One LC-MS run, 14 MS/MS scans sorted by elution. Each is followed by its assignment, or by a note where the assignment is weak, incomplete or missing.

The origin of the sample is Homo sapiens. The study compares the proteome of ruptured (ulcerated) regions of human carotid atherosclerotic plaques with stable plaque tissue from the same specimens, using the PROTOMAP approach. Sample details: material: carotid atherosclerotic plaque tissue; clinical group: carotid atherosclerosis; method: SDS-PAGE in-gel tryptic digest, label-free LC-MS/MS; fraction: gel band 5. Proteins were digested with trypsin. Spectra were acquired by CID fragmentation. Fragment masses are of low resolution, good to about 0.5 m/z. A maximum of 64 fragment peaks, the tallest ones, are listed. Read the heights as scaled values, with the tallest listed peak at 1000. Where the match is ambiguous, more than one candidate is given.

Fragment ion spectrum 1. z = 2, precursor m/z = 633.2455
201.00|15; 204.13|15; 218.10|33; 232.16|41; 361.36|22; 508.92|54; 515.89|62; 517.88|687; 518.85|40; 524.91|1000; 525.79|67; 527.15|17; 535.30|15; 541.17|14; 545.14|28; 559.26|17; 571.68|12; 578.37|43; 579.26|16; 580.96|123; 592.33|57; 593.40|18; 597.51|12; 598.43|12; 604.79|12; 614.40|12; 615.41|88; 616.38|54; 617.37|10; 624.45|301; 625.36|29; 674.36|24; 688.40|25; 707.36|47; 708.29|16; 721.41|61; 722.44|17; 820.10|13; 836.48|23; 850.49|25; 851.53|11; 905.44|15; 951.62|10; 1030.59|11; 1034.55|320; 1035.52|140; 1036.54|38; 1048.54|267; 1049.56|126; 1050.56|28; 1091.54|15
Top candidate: GC(+57.02)PTEEGC(+71.04)GER - 0.90
Precursor error: -3.8 ppm
Fragment annotation: 218.10: b2, 515.89: y9-H2O²⁺, 524.91: y9²⁺, 535.30: y4, 545.14: b5, 592.33: y5, 593.40: y5+i, 624.45: parent-H2O²⁺, 674.36: b6, 721.41: y6, 722.44: y6+i, 850.49: y7, 851.53: y7+i, 1048.54: y9, 1049.56: y9+i

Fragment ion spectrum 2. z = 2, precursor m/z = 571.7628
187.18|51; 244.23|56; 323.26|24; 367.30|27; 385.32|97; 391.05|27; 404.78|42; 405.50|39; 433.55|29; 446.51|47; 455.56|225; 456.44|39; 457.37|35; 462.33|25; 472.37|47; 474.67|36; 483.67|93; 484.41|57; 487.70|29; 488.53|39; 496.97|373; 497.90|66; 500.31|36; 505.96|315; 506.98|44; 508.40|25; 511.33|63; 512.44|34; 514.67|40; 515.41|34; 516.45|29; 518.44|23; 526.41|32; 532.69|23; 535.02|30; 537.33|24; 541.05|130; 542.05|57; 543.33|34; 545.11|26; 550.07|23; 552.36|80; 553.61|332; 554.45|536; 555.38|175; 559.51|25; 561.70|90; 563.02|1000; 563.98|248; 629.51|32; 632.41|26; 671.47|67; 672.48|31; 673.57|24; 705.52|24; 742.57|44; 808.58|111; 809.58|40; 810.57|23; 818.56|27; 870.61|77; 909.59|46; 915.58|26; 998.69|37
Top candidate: RAPWC(+57.02)HTTN - 0.99
Precursor error: +2.0 ppm
Fragment annotation: 455.56: b7²⁺, 472.37: y4, 496.97: b8-H2O²⁺, 505.96: b8²⁺, 511.33: b4, 563.02: parent-H2O²⁺, 632.41: y5, 671.47: b5, 672.48: b5+i, 808.58: b6, 809.58: b6+i, 818.56: y6, 909.59: b7, 915.58: y7

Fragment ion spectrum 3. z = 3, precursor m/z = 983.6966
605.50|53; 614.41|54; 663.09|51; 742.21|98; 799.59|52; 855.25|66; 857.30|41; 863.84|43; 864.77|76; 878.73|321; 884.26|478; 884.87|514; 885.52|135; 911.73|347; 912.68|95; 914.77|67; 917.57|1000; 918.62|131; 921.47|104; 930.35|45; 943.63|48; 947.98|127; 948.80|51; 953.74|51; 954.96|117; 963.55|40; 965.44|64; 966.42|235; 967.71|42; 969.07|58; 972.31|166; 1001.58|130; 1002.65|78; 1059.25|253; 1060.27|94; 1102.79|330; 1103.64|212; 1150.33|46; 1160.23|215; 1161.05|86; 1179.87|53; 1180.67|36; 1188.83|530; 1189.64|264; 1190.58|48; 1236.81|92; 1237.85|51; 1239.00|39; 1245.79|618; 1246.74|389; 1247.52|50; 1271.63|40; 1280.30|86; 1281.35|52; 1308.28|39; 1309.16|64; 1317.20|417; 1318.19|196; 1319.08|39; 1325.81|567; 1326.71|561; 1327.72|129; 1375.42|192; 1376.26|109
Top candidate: SLVC(+57.02)NGDSDC(+57.02)DEDSADEDRC(+57.02)E(+14.02)DSER - 0.20; else SLVC(+57.02)NGDSDC(+57.02)DEDSADEDR(+14.02)C(+57.02)EDSER - 0.20; else SLVC(+57.02)NGDSDC(+57.02)DEDSADEDRC(+57.02)EDSE(+14.02)R - 0.15; else SLVC(+57.02)NGDSDC(+57.02)DEDSADEDRC(+57.02)ED(+14.02)SER - 0.10
Fragment annotation (top candidate): 742.21: y12²⁺, 799.59: y13²⁺, 863.84: y14²⁺, 884.26: y22³⁺, 921.47: y15²⁺, 930.35: b9-H2O, 954.96: y24³⁺, 965.44: y7, 1001.58: y16²⁺, 1059.25: y17²⁺, 1102.79: y18²⁺, 1160.23: y19²⁺, 1188.83: y20²⁺, 1245.79: y21²⁺, 1280.30: b22²⁺, 1325.81: y22²⁺, 1375.42: y23²⁺

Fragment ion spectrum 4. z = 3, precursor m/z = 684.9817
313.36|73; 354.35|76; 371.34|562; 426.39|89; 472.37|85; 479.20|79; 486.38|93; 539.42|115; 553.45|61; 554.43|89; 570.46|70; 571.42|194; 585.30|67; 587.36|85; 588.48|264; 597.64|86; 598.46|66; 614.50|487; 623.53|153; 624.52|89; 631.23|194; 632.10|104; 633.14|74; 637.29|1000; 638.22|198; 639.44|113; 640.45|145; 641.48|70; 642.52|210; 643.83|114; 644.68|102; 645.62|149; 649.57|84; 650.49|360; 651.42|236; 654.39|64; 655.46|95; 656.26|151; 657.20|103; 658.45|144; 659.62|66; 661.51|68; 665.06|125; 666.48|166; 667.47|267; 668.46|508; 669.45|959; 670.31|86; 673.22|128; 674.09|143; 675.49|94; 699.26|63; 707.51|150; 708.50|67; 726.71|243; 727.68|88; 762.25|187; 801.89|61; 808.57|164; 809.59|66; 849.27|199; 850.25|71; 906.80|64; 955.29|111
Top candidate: no peptide assigned

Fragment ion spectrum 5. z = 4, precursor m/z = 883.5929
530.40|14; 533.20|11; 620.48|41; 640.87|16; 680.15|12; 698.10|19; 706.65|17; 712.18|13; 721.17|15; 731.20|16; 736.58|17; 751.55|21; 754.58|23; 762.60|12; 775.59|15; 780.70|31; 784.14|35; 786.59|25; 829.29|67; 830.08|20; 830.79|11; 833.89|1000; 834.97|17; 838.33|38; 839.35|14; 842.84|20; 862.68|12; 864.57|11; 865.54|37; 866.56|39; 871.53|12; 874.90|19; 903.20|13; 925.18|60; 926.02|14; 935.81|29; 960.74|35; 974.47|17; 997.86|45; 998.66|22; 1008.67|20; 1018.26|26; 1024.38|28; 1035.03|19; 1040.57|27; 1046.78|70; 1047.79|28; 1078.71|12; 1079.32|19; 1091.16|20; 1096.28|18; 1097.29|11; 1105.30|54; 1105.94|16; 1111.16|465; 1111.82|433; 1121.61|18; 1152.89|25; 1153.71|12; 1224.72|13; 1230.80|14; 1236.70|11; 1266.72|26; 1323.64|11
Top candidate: unknown

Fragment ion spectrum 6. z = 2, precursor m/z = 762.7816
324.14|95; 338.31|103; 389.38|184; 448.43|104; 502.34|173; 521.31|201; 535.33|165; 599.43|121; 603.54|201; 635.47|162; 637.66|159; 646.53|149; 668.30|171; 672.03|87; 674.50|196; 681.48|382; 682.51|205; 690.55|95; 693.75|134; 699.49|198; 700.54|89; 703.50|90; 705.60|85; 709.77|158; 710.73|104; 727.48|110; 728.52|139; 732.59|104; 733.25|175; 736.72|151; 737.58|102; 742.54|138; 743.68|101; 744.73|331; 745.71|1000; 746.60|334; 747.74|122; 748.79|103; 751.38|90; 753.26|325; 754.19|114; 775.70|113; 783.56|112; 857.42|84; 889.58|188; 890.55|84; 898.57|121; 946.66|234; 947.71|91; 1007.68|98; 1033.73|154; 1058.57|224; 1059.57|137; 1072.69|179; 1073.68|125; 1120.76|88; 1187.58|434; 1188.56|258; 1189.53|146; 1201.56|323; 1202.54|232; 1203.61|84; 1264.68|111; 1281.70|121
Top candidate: YC(+71.04)EC(+57.02)DDFSC(+57.02)VR - 0.90
Precursor error: +0.5 ppm
Fragment annotation: 338.31: b2, 521.31: y4, 668.30: y5, 681.48: y10²⁺, 783.56: y6, 857.42: b6, 898.57: y7, 1058.57: y8, 1059.57: y8+i, 1187.58: y9, 1188.56: y9+i

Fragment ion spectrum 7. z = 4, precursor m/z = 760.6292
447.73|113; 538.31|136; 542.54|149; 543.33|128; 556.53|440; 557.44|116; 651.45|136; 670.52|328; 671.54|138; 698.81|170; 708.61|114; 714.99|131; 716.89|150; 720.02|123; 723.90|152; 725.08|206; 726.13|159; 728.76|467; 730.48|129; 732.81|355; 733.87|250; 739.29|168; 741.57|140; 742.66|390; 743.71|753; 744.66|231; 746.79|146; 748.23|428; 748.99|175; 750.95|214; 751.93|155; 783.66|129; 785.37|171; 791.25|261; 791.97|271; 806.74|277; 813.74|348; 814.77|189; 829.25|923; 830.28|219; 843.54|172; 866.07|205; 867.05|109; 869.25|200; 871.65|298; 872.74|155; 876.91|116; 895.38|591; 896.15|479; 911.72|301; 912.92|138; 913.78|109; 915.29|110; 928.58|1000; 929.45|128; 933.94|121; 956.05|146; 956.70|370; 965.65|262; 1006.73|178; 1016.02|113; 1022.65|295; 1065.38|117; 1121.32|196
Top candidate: EKVAQLEAQC(+71.04)QEPC(+57.02)KDTVQIHDITGK - 0.65
Fragment annotation: 556.53: b5, 557.44: b5+i, 670.52: y6, 671.54: y6+i, 714.99: b12²⁺, 748.23: y19³⁺, 783.66: y7, 806.74: y14²⁺, 843.54: b14²⁺, 895.38: y23³⁺, 911.72: y8, 912.92: y8+i, 928.58: y24³⁺, 1065.38: b18²⁺

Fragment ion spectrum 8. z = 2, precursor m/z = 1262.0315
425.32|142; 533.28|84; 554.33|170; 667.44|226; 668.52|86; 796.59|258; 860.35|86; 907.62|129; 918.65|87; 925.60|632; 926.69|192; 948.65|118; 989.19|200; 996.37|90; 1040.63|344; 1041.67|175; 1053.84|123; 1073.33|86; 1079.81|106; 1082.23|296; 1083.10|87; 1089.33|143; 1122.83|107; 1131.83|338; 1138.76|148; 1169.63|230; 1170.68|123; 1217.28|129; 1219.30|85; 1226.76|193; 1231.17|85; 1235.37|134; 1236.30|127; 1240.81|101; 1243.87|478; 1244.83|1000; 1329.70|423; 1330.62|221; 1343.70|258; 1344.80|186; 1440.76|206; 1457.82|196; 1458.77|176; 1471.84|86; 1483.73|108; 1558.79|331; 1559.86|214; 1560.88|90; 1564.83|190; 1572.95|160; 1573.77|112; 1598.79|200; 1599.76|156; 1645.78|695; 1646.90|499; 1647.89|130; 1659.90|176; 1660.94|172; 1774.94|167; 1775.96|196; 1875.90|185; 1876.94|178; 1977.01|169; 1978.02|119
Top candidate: SC(+57.02)VGE(+14.02)TTESTQC(+57.02)EDEELEHLR - 0.75; else SC(+57.02)VGETTE(+14.02)STQC(+57.02)EDEELEHLR - 0.05
Fragment annotation (top candidate): 425.32: y3, 554.33: y4, 667.44: y5, 668.52: y5+i, 796.59: y6, 907.62: y7-H2O, 925.60: y7, 926.69: y7+i, 989.19: y16²⁺, 1040.63: y8, 1041.67: y8+i, 1089.33: y18²⁺, 1138.76: y19²⁺, 1169.63: y9, 1170.68: y9+i, 1329.70: y10, 1330.62: y10+i, 1440.76: y11-NH3, 1457.82: y11, 1458.77: y11+i, 1483.73: b13, 1558.79: y12, 1559.86: y12+i, 1598.79: b14, 1599.76: b14+i, 1645.78: y13, 1646.90: y13+i, 1774.94: y14, 1775.96: y14+i, 1875.90: y15, 1876.94: y15+i, 1977.01: y16, 1978.02: y16+i

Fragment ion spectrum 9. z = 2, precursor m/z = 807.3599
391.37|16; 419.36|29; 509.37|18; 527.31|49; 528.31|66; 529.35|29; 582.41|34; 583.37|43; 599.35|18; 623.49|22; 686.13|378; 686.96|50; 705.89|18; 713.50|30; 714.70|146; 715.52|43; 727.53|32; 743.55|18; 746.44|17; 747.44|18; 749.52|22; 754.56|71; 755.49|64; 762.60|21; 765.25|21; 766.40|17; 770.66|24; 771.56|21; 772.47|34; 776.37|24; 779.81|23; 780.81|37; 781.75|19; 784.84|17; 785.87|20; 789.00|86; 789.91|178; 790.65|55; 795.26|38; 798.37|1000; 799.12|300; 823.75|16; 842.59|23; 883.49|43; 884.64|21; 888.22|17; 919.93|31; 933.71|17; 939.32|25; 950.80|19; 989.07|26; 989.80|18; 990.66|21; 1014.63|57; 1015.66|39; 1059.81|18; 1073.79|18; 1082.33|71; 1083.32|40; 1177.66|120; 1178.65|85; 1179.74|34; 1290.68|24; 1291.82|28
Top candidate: Q(+0.98)GHIYMEMNFTNK - 0.25; else QGHIYMEMN(+0.98)FTNK - 0.10; else QGHIYMEMNFTNK as its M+1 isotope - 0.10
Fragment annotation (top candidate): 419.36: b4-H2O, 509.37: y4, 582.41: b5-H2O, 583.37: b5-NH3, 623.49: y5, 713.50: b6-H2O, 714.70: y11²⁺, 754.56: y6, 798.37: parent-H2O²⁺, 842.59: b7-H2O, 883.49: y7, 884.64: y7+i, 1014.63: y8, 1015.66: y8+i, 1177.66: y9, 1178.65: y9+i, 1290.68: y10

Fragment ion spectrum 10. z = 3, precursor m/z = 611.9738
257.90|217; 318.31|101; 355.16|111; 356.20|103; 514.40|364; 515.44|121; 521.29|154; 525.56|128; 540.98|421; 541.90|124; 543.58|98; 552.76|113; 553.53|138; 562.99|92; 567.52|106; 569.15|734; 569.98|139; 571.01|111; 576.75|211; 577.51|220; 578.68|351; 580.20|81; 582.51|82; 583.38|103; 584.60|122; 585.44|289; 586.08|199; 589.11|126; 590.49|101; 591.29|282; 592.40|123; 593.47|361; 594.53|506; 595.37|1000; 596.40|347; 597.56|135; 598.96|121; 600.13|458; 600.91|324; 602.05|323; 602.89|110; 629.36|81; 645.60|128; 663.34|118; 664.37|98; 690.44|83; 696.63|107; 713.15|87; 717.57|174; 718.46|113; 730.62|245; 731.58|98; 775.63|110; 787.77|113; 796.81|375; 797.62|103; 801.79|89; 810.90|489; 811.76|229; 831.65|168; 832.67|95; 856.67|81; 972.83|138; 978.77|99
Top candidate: ELRPWC(+71.04)FTTDPNKR - 0.75
Fragment annotation: 514.40: y4, 515.44: y4+i, 569.15: y13³⁺, 594.53: b9-H2O²⁺, 629.36: y5, 730.62: y6, 731.58: y6+i, 796.81: y12²⁺, 831.65: y7, 832.67: y7+i, 856.67: b6, 978.77: y8

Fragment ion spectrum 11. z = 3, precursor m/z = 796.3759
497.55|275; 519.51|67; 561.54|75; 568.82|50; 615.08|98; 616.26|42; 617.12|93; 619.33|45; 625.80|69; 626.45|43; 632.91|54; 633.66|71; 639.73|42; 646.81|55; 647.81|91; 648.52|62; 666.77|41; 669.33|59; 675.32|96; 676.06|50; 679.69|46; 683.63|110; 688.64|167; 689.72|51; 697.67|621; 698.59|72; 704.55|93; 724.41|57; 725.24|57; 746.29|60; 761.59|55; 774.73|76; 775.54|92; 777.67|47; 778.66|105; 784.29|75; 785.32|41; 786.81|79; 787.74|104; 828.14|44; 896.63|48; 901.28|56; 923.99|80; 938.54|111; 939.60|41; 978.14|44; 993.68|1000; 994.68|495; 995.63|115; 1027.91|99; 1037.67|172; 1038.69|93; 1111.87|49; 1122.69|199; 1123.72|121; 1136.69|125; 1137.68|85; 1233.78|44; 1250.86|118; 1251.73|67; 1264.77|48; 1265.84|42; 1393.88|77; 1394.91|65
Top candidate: KDGSC(+57.02)GVAYVVQ(+0.98)EPGDYEVSVK - 0.65; else KDGSC(+57.02)GVAYVVQEPGDYEVSVK as its M+1 isotope - 0.20
Fragment annotation (top candidate): 497.55: y9²⁺, 519.51: b10²⁺, 561.54: y5, 626.45: y11²⁺, 633.66: b12²⁺, 676.06: y12²⁺, 697.67: b13²⁺, 704.55: b7, 775.54: b8, 896.63: y8, 938.54: b9, 939.60: b9+i, 993.68: y9, 994.68: y9+i, 1037.67: b10, 1038.69: b10+i, 1122.69: y10, 1123.72: y10+i, 1136.69: b11, 1137.68: b11+i, 1233.78: y11-H2O

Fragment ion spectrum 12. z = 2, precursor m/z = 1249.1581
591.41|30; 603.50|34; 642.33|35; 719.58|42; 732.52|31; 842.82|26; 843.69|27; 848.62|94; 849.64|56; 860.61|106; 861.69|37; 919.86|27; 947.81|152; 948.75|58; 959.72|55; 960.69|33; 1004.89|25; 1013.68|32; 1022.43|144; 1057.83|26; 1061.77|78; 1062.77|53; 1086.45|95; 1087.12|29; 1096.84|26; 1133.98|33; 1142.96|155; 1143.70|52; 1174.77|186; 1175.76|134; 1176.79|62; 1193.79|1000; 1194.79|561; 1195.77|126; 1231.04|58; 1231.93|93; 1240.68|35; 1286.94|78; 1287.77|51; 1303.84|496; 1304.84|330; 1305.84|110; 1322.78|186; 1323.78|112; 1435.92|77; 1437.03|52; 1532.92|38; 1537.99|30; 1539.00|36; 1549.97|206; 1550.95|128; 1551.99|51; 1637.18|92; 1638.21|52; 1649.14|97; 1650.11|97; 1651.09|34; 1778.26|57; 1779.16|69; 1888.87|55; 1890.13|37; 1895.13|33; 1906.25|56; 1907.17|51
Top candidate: VILGAHQEVN(+0.98)LEPHVQEIEVSR - 0.60; else VILGAHQ(+0.98)EVNLEPHVQEIEVSR - 0.20
Fragment annotation (top candidate): 591.41: b6, 603.50: y5, 719.58: b7, 732.52: y6, 848.62: b8, 849.64: b8+i, 860.61: y7, 861.69: y7+i, 947.81: b9, 948.75: b9+i, 959.72: y8, 960.69: y8+i, 1013.68: y17-H2O²⁺, 1096.84: y9, 1193.79: y10, 1194.79: y10+i, 1286.94: b12-H2O, 1322.78: y11, 1323.78: y11+i, 1435.92: y12, 1437.03: y12+i, 1532.92: y13-H2O, 1539.00: b14, 1550.95: y13, 1551.99: y13+i, 1779.16: y15, 1890.13: y16-NH3, 1895.13: b17

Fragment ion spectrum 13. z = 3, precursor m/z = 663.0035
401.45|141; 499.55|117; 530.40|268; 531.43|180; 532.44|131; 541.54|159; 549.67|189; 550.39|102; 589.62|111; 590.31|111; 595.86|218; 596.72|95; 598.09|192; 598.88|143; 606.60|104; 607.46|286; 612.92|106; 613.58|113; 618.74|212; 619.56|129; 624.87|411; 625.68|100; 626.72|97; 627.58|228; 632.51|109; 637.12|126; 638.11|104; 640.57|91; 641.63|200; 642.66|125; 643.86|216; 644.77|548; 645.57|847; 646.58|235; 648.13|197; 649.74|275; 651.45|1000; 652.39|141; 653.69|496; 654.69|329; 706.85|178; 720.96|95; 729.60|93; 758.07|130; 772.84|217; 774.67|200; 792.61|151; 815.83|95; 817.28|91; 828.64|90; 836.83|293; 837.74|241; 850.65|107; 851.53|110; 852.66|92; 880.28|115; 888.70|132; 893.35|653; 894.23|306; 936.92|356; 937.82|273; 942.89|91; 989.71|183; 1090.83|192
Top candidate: NN(+0.98)KDSHSLTTNIMEILR - 0.60; else N(+0.98)NKDSHSLTTNIMEILR - 0.20; else NNKDSHSLTTN(+0.98)IMEILR - 0.05
Fragment annotation (top candidate): 401.45: y3, 530.40: y4, 550.39: b10²⁺, 607.46: b11²⁺, 729.60: b13²⁺, 758.07: y13²⁺, 774.67: y6, 815.83: y14²⁺, 850.65: b15²⁺, 888.70: y7, 936.92: y16²⁺, 989.71: y8, 1090.83: y9

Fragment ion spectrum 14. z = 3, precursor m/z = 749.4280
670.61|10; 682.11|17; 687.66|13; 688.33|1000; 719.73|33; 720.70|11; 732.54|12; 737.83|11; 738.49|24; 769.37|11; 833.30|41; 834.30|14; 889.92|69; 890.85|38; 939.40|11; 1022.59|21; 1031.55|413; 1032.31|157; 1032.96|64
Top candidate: GQPSVLQVVNLPIVE(+14.02)RPVC(+57.02)K - 0.20; else GQPSVLQVVNLPIVER(+14.02)PVC(+57.02)K - 0.15
Fragment annotation (top candidate): 719.73: y12²⁺, 833.30: y14²⁺, 889.92: y15²⁺, 1022.59: b10, 1031.55: y18²⁺